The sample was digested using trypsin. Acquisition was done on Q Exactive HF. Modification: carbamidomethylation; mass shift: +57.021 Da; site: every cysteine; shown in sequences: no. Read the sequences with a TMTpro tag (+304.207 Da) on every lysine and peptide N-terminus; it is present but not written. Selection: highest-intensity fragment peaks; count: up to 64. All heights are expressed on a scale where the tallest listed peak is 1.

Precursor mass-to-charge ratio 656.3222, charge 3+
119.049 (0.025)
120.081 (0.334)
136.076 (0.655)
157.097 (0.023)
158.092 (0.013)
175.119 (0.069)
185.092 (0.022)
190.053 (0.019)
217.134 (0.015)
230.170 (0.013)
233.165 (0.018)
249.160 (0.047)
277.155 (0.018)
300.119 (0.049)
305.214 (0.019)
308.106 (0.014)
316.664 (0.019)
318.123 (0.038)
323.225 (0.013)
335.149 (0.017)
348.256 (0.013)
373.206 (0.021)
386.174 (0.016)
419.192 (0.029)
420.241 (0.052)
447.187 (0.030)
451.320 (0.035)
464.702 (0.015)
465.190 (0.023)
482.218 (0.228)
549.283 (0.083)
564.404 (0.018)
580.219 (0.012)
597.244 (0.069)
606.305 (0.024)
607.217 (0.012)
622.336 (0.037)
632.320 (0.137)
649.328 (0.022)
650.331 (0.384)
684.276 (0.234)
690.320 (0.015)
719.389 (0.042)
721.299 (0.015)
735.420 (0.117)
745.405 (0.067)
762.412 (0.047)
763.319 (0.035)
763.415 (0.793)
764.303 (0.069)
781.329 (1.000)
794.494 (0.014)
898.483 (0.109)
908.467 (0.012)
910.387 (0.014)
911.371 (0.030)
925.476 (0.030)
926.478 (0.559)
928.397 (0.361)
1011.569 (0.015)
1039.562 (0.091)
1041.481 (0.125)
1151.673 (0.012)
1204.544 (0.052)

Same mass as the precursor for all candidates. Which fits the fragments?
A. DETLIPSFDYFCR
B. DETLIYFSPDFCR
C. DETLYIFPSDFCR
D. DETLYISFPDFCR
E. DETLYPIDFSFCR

(C)
The matched b and y ions number 8 for A, 13 for B, 16 for C, 14 for D and 10 for E.

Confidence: 99%
Ions assigned: y1 +R 175.119, y2 +C 335.149, y3 +F 482.218, y4 +D 597.244, y5 +S 684.276, y6 +P 781.329, y7 +F 928.397, y7++ 464.702, y8 +I 1041.481, y9 +Y 1204.544, b1 +D 420.241, b2 +E 549.283, b3 +T 650.331, b4 +L 763.415, b5 +Y 926.478, b6 +I 1039.562, y1-NH3 158.092, y2-NH3 318.123, y3-NH3 465.190, y4-NH3 580.219, y6-H2O 763.319, y6-NH3 764.303, y7-H2O 910.387, y7-NH3 911.371, b3-H2O 632.320, b4-H2O 745.405, b5-H2O 908.467, a3 622.336, a4 735.420, a5 898.483, a6 1011.569, int. PS-CO 157.097, int. PS 185.092, int. LY-CO 249.160, int. LY 277.155, int. PSD 300.119, int. FC 308.106, int. FPSD 447.187, int. PSDFC 607.217, Imm-F 120.081, Imm-Y 136.076, cleaved tag 305.214